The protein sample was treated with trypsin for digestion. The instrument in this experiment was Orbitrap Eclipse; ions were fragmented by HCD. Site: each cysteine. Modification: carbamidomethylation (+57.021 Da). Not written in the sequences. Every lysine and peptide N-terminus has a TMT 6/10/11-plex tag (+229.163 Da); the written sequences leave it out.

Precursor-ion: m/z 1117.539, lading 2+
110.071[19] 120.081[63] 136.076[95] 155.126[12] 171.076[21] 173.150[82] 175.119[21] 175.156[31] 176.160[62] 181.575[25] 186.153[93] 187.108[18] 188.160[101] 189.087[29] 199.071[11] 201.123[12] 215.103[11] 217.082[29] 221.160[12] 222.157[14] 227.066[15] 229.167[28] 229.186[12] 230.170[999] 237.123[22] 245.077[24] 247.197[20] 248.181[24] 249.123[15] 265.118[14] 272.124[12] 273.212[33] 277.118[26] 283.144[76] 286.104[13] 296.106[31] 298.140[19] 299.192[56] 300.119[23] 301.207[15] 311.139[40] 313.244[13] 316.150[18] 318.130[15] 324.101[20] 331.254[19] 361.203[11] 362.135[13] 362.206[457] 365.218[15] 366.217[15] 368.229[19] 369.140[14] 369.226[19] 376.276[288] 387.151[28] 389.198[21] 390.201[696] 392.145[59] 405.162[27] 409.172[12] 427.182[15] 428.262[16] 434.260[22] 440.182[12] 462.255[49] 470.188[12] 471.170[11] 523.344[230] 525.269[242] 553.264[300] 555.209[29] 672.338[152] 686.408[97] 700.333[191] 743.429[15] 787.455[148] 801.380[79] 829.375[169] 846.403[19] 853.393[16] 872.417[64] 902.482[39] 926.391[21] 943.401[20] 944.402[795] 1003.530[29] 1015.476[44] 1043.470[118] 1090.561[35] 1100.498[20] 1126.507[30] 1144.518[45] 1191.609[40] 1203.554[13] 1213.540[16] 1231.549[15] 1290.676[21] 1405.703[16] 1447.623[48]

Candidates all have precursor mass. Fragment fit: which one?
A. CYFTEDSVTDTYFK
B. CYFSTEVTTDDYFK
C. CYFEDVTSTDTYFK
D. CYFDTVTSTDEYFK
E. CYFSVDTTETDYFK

The peptide is CYFEDVTSTDTYFK (C). b and y ions matched in the spectrum: 12 for A, 6 for B, 19 for C, 8 for D and 8 for E.

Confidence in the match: 99%
Annotation: 120.081 = immonium F | 136.076 = immonium Y | 171.076 = int(TS-H2O) | 187.108 = int(DV-CO) | 189.087 = int(TS) | 199.071 = int(TD-H2O) | 201.123 = int(VT) | 215.103 = int(DV) | 217.082 = int(TD) | 227.066 = int(ED-H2O) | 230.170 = whole tag | 237.123 = int(TY-CO) | 245.077 = int(ED) | 249.123 = int(FE-CO) | 265.118 = int(TY) | 277.118 = int(FE) | 283.144 = int(YF-CO) | 298.140 = int(DVT-H2O) | 300.119 = int(TDT-H2O) | 311.139 = int(YF) | 316.150 = int(DVT) | 318.130 = int(TDT) | 362.206 = a1+ | 376.276 = y1+ | 390.201 = b1+ | 392.145 = int(FED) | 405.162 = int(TSTD) | 440.182 = int(YFE) | 523.344 = y2+ | 525.269 = a2+ | 553.264 = b2+ | 555.209 = int(YFED) | 672.338 = a3+ | 686.408 = y3+ | 700.333 = b3+ | 787.455 = y4+ | 801.380 = a4+ | 829.375 = b4+ | 902.482 = y5+ | 926.391 = b5-H2O+ | 944.402 = b5+ | 1003.530 = y6+ | 1015.476 = a6+ | 1043.470 = b6+ | 1090.561 = y7+ | 1126.507 = b7-H2O+ | 1144.518 = b7+ | 1191.609 = y8+ | 1203.554 = a8+ | 1213.540 = b8-H2O+ | 1231.549 = b8+ | 1290.676 = y9+ | 1405.703 = y10+ | 1447.623 = b10+